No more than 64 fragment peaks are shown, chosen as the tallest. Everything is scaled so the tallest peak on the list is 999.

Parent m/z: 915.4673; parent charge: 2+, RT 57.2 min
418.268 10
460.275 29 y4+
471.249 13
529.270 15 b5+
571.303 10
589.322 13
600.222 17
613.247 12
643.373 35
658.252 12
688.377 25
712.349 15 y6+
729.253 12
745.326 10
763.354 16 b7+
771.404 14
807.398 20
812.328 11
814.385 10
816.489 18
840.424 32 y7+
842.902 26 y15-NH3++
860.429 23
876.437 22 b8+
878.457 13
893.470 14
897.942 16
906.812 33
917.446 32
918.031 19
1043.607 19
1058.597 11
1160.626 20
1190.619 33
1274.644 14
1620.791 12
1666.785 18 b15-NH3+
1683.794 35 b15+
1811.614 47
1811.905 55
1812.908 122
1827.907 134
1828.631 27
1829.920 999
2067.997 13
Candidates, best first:
- KDVDAAYLNKVELEAK and an aluminium ion in place of three protons (+23.958 Da), position not fixed by the fragments (prob. 40%)

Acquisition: Sampled organism(s): Homo sapiens. Conditions of this sample: material: esophageal biopsy. Protease used: trypsin. MS used: timsTOF Pro 2.